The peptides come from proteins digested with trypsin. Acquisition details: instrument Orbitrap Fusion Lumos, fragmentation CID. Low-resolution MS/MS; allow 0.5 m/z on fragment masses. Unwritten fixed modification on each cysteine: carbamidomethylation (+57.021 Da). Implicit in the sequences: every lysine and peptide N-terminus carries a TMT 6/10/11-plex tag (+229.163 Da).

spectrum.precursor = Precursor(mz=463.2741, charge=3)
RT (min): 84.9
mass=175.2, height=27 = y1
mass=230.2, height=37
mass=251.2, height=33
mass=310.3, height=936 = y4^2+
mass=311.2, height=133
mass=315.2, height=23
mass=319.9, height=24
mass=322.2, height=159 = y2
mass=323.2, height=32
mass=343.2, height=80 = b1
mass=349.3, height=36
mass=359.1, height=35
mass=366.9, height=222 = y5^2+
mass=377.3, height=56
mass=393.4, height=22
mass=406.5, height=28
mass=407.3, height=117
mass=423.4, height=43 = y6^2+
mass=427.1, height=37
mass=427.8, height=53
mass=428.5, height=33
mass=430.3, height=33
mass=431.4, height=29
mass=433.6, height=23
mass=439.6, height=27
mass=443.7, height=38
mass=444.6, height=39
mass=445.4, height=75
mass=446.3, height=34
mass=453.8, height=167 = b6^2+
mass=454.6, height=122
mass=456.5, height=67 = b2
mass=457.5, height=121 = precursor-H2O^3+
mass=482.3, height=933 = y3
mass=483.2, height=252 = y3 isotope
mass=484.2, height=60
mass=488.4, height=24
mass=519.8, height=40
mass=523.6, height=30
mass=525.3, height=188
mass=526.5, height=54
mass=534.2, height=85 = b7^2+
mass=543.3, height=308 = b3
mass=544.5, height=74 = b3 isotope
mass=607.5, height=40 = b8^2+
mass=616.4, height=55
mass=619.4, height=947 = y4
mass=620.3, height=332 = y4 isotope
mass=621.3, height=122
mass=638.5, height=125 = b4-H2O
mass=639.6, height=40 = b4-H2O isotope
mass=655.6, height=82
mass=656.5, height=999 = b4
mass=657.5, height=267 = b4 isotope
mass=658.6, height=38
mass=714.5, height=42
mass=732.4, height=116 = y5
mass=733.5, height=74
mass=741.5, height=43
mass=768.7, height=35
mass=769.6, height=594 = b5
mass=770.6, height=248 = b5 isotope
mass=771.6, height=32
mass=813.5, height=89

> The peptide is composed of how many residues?
Its length is 9 residues.

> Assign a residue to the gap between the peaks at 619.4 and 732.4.
Observed 113.0, residue mass 113.1, matched to leucine or isoleucine (L/I).

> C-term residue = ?
Arginine, i.e. R.

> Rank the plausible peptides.
LISLLHCFR (0.99)

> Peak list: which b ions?
b1, b2, b3, b4, b5, b6, b7 and b8.